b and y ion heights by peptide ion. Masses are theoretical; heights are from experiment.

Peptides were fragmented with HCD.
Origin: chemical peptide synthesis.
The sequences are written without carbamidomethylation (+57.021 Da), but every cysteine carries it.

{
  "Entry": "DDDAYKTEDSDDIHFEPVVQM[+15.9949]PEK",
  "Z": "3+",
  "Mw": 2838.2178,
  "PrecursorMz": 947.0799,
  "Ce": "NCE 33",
  "data": [[147.113, 515, "y(1)"], [231.061, 356, "b(2)"], [346.088, 705, "b(3)"], [373.208, 1000, "y(3)"], [417.125, 861, "b(4)"], [520.244, 192, "y(4)"], [809.331, 211, "b(7)"], [810.818, 251, "b(14)^2"], [943.492, 497, "y(8)"], [948.874, 277, "b(16)^2"], [1066.478, 390, "y(18)^2"], [1072.534, 274, "y(9)"], [1219.603, 306, "y(10)"], [1370.487, 402, "b(12)"]]
}

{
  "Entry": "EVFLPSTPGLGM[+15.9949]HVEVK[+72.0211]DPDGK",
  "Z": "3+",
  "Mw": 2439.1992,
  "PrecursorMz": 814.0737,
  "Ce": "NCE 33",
  "data": [[147.113, 98, "y(1)"], [204.134, 329, "y(2)"], [229.118, 853, "b(2)"], [319.161, 78, "y(3)"], [366.182, 17, "y(6)^2"], [376.187, 545, "b(3)"], [416.214, 1000, "y(4)"], [489.271, 45, "b(4)"], [531.241, 143, "y(5)"], [700.330, 34, "y(12)^2"], [731.357, 125, "y(6)"], [756.872, 16, "y(13)^2"], [785.383, 38, "y(14)^2"], [830.425, 121, "y(7)"], [833.909, 577, "y(15)^2"], [884.433, 151, "y(16)^2"], [927.949, 56, "y(17)^2"], [959.468, 154, "y(8)"], [976.475, 459, "y(18)^2"], [1033.017, 41, "y(19)^2"], [1058.536, 109, "y(9)"], [1106.551, 21, "y(20)^2"], [1195.595, 99, "y(10)"], [1342.631, 32, "y(11)"], [1399.652, 81, "y(12)"], [1666.811, 48, "y(15)"]]
}

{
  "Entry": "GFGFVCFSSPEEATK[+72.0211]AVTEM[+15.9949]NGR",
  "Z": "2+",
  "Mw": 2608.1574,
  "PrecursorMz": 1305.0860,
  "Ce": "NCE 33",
  "data": [[175.119, 245, "y(1)"], [205.097, 662, "b(2)"], [232.140, 196, "y(2)"], [262.119, 1000, "b(3)"], [346.183, 264, "y(3)"], [409.187, 462, "b(4)"], [493.219, 335, "y(4)"], [508.255, 233, "b(5)"], [622.261, 202, "y(5)"], [668.286, 55, "b(6)"], [723.309, 825, "y(6)"], [822.377, 387, "y(7)"], [893.415, 476, "y(8)"], [1093.531, 309, "y(9)"], [1194.578, 291, "y(10)"], [1265.615, 332, "y(11)"], [1394.658, 148, "y(12)"], [1523.701, 66, "y(13)"], [1620.753, 718, "y(14)"], [1707.785, 180, "y(15)"], [1794.817, 172, "y(16)"], [1941.886, 85, "y(17)"]]
}

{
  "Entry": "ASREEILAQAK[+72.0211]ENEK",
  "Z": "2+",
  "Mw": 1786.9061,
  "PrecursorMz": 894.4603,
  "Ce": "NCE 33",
  "data": [[147.113, 626, "y(1)"], [276.155, 402, "y(2)"], [390.198, 831, "y(3)"], [444.220, 98, "b(4)"], [519.241, 413, "y(4)"], [573.263, 420, "b(5)"], [686.347, 571, "b(6)"], [719.357, 459, "y(5)"], [790.394, 662, "y(6)"], [799.431, 773, "b(7)"], [821.408, 132, "b(14)^2"], [870.468, 839, "b(8)"], [918.453, 111, "y(7)"], [989.490, 415, "y(8)"], [998.527, 987, "b(9)"], [1069.564, 1000, "b(10)"], [1102.574, 373, "y(9)"], [1269.680, 528, "b(11)"], [1398.722, 828, "b(12)"], [1512.765, 215, "b(13)"], [1641.808, 322, "b(14)"]]
}